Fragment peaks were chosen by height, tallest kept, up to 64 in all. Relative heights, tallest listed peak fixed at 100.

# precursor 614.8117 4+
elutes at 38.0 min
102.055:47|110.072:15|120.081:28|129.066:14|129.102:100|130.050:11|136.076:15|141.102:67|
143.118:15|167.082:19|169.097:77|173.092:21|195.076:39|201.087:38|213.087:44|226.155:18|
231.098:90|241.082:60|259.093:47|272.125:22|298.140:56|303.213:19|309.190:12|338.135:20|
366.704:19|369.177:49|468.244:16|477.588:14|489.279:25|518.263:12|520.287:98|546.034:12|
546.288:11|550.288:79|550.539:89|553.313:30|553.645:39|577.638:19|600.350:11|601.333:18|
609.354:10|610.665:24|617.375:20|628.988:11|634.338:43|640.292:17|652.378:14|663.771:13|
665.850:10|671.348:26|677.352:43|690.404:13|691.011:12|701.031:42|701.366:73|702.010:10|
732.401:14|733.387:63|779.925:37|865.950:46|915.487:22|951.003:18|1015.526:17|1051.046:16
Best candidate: EEPAEAVGDWRKNIEDKADRK, very strong
Elemental formula: C104H166N32O37
Calculated mass: 2455.2092 Da
Mass error: +3.5 ppm
Intensity explained: 76%
Cleavages seen: 11 of 20
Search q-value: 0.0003
Order taken from the database: G8-D9, W10-E15, A18-D19, R20-K21
Peak assignments: y1-H2O (129.102), y12³⁺ (520.287), a2 (231.098), y19⁴⁺ M+1 (550.539), y19⁴⁺ (550.288), internal-PA (169.097), y18³⁺ M+1 (701.366), internal-PA-CO (141.102), y19³⁺ (733.387), b2-H2O (241.082), internal-EPA (298.140), internal-PAEA (369.177), a1 (102.055), b2 (259.093), y14²⁺ (865.950), y16³⁺ (634.338), y17³⁺ (677.352), y18³⁺ (701.031), internal-AE (201.087), y12²⁺ (779.925), y4 (489.279), y15³⁺ (610.665), y15²⁺ (915.487), internal-AEA (272.125), internal-AE-CO (173.092), b3-H2O (338.135), y5 (617.375), y2 (303.213), y6²⁺ (366.704), y14³⁺ (577.638), y16²⁺ (951.003), y17²⁺ (1015.526), internal-PAEAV (468.244), y18²⁺ (1051.046), y6 (732.401), y5²⁺ (309.190), y5-NH3 (600.350)

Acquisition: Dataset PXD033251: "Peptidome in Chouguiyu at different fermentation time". The sample comes from Siniperca chuatsi. The sample: material: fermented fish (Chouguiyu); treatment: spontaneous fermentation; time: 8 days fermentation; extract: peptide extract (0.01 M HCl, ethanol deproteinised). The peptides under study were measured in the absence of a protease digestion step. Data were collected with HCD fragmentation on Q Exactive HF.